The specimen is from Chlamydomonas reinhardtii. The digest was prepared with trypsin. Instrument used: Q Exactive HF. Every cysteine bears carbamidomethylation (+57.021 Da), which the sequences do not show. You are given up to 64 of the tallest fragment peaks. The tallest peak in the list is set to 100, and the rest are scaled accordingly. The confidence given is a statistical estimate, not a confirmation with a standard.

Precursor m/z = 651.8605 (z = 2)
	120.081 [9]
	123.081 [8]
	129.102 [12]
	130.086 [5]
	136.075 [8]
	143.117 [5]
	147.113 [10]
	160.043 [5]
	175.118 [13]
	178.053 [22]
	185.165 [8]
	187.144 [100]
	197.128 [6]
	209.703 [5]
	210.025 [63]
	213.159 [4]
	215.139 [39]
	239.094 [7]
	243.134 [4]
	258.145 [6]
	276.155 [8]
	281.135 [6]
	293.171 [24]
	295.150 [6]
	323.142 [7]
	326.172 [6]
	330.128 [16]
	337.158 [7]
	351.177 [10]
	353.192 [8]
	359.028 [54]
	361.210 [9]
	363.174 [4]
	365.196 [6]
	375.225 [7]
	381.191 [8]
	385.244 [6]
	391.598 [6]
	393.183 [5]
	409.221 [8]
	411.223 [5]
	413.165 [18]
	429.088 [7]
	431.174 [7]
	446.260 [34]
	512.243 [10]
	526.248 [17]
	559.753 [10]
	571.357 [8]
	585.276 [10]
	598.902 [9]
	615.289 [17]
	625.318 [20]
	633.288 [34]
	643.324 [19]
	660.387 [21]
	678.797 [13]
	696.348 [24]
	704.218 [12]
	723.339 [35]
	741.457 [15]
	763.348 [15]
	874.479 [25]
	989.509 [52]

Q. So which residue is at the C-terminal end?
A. Lysine (K)

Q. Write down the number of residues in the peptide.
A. Peptide length = 12 residues.

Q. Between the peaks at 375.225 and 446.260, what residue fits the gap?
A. The match is alanine (A): gap 71.035, residue mass 71.037.

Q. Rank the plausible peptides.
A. TIVDDVTIAVEK (confidence 0.99)

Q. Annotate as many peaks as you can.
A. 129.102 [y1-H2O] | 130.086 [y1-NH3] | 147.113 [y1] | 187.144 [a2] | 197.128 [b2-H2O] | 215.139 [b2] | 258.145 [y2-H2O] | 276.155 [y2] | 330.128 [internal-VDD] | 375.225 [y3] | 385.244 [internal-VTIA] | 411.223 [b4-H2O] | 431.174 [internal-DDVT] | 446.260 [y4] | 526.248 [b5-H2O] | 625.318 [b6-H2O] | 643.324 [b6] | 660.387 [y6] | 741.457 [y7-H2O] | 874.479 [y8] | 989.509 [y9]

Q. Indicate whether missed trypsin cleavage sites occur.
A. It has none.

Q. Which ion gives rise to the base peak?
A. Peak at m/z 187.144, assigned a2: the first 2 residues (TI), charge 1+, minus CO.

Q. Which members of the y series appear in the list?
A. y1, y2, y3, y4, y6, y8 and y9.

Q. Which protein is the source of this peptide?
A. Phototropin (PHOT, Q8LPD9), residues 155 to 166.